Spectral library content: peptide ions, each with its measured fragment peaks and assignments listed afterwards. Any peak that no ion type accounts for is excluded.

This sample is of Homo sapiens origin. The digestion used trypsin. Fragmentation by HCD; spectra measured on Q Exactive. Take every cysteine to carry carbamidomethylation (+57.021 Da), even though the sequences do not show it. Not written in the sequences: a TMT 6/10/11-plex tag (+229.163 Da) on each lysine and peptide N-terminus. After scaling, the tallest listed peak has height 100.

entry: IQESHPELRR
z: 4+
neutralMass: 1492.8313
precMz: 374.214
peaks:
  175.119: 57  # y_1
  197.103: 9  # internal SH-CO
  199.108: 11  # internal PE-CO
  222.656: 40  # y_3++
  225.098: 20  # internal SH
  227.103: 17  # internal PE
  230.170: 79  # intact tag
  315.259: 31  # a_1
  327.189: 12  # y_5-NH3++
  335.703: 100  # y_5++
  343.254: 65  # b_1
  427.277: 10  # y_3-NH3
  447.749: 9  # y_7++
  471.313: 42  # b_2
  556.321: 13  # y_4-NH3
  572.360: 12  # a_3
  600.356: 23  # b_3
  653.374: 23  # y_5-NH3
  687.387: 13  # b_4
ID confidence: 99%